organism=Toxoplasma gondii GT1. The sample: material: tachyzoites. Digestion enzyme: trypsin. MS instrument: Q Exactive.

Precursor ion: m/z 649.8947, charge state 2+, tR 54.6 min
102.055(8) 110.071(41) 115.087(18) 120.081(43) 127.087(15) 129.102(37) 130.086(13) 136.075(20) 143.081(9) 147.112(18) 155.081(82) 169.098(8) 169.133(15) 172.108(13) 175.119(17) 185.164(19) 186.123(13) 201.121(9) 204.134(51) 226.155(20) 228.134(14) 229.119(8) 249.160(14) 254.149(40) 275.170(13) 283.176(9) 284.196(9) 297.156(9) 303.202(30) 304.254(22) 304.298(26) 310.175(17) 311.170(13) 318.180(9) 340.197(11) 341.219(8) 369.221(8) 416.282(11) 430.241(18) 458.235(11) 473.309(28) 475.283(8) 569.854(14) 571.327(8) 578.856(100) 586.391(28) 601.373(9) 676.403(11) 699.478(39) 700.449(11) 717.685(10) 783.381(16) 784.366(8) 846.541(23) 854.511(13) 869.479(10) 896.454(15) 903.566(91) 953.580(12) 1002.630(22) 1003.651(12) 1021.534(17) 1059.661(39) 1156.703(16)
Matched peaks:
* 147.112 = y1 +K
* 204.134 = y2 +G
* 303.202 = y3 +V
* 416.282 = y4 +L
* 473.309 = y5 +G
* 586.391 = y6 +L
* 699.478 = y7 +L
* 846.541 = y8 +F
* 903.566 = y9 +G
* 1002.630 = y10 +V
* 1059.661 = y11 +G
* 1156.703 = y12 +P
* 578.856 = y12^2
* 143.081 = b2 +AA
* 297.156 = b4 +PG
* 129.102 = y1-18
* 130.086 = y1-17
* 186.123 = y2-18
* 115.087 = a2
* 127.087 = int(PG-28)
* 155.081 = int(PG)
* 169.098 = int(AP)
* 254.149 = int(PGV)
* 284.196 = int(LLG)
* 311.170 = int(PGVG)
* 318.180 = int(GFL)
* 458.235 = int(PGVGF)
* 120.081 = F immonium
Proposed peptides:
1. AAPGVGFLLGLVGK | 99%
Modified residues: none | Elemental formula: C62H103N15O15 | Precursor mass error: -0.7 ppm | Bonds covered: 12 of 13 | From protein: 3-hydroxyisobutyryl-CoA hydrolase (TGGT1_224090, S7UW53) | Location: 282-295 | Precursor neutral mass: 1297.775 Da